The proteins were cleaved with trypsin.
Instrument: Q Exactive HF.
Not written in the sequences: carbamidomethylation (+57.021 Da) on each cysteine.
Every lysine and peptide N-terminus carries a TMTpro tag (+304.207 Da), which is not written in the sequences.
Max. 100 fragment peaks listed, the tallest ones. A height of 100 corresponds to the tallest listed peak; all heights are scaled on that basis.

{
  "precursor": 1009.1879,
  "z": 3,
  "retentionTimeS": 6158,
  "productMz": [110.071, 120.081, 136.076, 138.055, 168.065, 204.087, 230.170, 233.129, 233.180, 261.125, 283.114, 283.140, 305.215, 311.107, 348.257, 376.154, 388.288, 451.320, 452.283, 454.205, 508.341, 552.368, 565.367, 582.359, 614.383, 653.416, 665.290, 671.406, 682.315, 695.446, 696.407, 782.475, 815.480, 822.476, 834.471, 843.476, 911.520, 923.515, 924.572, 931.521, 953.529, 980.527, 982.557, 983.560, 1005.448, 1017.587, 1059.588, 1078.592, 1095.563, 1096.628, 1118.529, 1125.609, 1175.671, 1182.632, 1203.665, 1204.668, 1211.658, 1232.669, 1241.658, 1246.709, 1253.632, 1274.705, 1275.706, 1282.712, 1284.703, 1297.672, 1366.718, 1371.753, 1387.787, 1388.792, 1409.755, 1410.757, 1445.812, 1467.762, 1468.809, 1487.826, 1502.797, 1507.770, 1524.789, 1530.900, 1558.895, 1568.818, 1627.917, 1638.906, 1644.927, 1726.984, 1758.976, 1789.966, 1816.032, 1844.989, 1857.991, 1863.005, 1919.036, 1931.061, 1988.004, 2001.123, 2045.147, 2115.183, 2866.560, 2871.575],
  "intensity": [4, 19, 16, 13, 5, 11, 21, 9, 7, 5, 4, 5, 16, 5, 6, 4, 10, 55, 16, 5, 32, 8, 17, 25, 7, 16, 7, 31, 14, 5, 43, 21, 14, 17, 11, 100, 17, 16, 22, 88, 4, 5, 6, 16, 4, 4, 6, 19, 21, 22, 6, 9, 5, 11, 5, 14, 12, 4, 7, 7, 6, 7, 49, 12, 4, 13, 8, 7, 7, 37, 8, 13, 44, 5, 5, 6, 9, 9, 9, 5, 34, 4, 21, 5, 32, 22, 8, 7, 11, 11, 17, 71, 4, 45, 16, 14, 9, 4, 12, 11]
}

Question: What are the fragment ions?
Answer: y1 +K 451.32, y2 +G 508.34, y3 +Y 671.41, y4 +Y 834.47, y5 +P 931.52, y6 +F 1078.59, y7 +Y 1241.66, b1 +F 452.28, b2 +I 565.37, b3 +M 696.41, b4 +F 843.48, b7 +PAN 1125.61, b8 +G 1182.63, b10 +NI 1409.76, b11 +D 1524.79, b11-17 1507.77, a4 815.48, int(PAN) 283.14, int(DLM[+15.9949]) 376.15, int(PANGN) 454.21, imm. F 120.08, imm. Y 136.08, intact tag 305.22, b10 13C 1410.76

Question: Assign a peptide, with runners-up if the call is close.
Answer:
1. FIMFPANGNIDLM[+15.9949]YFPYYGK (secure, 99%)

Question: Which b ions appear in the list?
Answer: b1, b2, b3, b4, b7, b8, b10 and b11.